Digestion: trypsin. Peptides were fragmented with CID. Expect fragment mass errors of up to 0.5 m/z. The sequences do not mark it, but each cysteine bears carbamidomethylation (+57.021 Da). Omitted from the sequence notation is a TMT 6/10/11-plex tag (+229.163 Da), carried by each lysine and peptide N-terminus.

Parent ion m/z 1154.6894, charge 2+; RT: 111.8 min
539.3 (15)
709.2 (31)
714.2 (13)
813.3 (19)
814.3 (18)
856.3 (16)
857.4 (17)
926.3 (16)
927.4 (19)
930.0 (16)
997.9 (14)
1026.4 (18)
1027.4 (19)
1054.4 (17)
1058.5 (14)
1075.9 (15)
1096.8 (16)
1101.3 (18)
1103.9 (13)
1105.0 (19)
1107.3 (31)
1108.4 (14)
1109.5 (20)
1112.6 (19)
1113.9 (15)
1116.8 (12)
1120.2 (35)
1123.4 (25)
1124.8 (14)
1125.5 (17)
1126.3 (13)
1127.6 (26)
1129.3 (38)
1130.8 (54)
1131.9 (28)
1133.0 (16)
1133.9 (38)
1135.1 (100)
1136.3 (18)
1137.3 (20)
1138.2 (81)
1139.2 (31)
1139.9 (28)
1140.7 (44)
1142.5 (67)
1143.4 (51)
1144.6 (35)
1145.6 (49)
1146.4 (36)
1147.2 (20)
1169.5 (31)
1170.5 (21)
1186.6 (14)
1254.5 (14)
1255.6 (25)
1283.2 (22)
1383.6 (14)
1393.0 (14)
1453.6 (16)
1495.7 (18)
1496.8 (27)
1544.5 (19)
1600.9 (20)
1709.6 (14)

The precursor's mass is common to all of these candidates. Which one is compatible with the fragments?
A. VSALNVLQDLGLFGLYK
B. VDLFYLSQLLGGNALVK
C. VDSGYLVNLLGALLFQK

VSALNVLQDLGLFGLYK, option A. Match counts for b and y ions: 13 for A, 1 for B and 1 for C.

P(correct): 99%
Peaks accounted for: 539.3 = y2; 709.2 = y4; 714.2 = b5; 813.3 = b6; 856.3 = y5; 926.3 = b7; 1026.4 = y7; 1054.4 = b8; 1145.6 = p-H2O++; 1146.4 = p-NH3++; 1169.5 = b9; 1170.5 = b9 isotope; 1254.5 = y9; 1495.7 = y11